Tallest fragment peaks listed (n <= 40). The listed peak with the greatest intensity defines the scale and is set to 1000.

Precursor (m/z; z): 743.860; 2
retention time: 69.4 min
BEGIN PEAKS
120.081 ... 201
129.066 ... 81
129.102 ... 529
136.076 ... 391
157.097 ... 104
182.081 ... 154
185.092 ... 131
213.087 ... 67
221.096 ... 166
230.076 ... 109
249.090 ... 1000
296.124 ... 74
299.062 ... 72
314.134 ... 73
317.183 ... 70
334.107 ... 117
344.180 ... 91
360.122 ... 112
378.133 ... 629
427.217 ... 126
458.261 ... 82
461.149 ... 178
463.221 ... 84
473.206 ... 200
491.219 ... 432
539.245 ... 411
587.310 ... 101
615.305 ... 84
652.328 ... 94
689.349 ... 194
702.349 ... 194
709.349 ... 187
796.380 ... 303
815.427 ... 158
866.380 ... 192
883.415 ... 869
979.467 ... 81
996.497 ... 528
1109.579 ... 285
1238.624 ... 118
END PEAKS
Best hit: M(ox)TELLSSGLKNDY, near certain, 99%
PTMs: oxidation on M1
Elemental formula: C63H103N15O24S
Monoisotopic mass: 1485.7021 Da
Share of listed intensity explained: 75%
Bonds covered: 9 of 12
Organism: Homo sapiens
Measured neutral mass: 1485.705 Da
Residues the ladder does not order: M1-T2, K10-D12
Ion assignments: y1 +Y at 182.081; y4 +KND at 539.245; y5 +L at 652.328; y6 +G at 709.349; y7 +S at 796.380; y8 +S at 883.415; y9 +L at 996.497; y10 +L at 1109.579; y11 +E at 1238.624; b2 +M(ox)T at 249.090; b3 +E at 378.133; b4 +L at 491.219; y8-NH3 at 866.380; y9-NH3 at 979.467; b2-CH4SO at 185.092; b3-CH4SO at 314.134; b3-H2O at 360.122; b4-CH4SO at 427.217; b4-H2O at 473.206; a2 at 221.096; a4 at 463.221; int. ND at 230.076; int. TEL at 344.180; Imm-Y at 136.076

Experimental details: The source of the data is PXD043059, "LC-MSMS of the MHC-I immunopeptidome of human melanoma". Organism of origin: Homo sapiens. Recorded for this sample: extract: MHC class I immunoprecipitated peptides. The peptides were analyzed without enzymatic digestion. Data acquired on orbitrap.